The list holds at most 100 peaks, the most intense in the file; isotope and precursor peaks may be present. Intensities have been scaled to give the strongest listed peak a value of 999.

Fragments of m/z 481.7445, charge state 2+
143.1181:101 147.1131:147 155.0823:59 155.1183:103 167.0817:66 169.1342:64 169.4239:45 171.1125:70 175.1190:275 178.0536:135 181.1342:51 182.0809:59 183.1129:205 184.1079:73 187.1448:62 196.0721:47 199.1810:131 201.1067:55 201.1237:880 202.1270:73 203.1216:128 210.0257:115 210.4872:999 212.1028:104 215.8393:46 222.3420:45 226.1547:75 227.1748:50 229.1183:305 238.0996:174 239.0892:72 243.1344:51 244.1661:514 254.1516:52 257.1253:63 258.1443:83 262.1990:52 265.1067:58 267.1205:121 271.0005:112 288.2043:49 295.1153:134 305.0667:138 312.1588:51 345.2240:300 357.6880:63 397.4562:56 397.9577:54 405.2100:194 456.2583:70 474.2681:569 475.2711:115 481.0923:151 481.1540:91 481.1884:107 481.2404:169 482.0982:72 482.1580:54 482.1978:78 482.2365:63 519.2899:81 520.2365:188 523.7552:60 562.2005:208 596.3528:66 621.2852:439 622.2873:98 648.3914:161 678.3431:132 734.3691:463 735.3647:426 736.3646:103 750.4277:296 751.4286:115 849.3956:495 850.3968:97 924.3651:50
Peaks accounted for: 175.1190 (y1); 405.2100 (y3); 520.2365 (y4); 621.2852 (y5); 734.3691 (y6); 849.3956 (y7); 229.1183 (b2); 201.1237 (a2); 202.1270 (a2 isotope); 622.2873 (y5 isotope); 850.3968 (y7 isotope)
Ranked matches:
* IDITDTER, probability 99%
Modifications: none; Elemental formula: C39H67N11O17; Calculated monoisotopic mass: 961.4716 Da; Mass error: +2.9 ppm; Share of listed intensity explained: 29%; Backbone bonds with an ion: 6 of 7; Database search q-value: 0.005; Protein's organism: Mus musculus; Observed mass: 961.474 Da

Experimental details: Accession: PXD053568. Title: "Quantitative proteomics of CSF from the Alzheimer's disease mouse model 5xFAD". Species sampled: Mus musculus. Experimental condition: material: cerebrospinal fluid. The protease here was trypsin. Mass spectrometer: Q Exactive HF. Fragmentation method: HCD.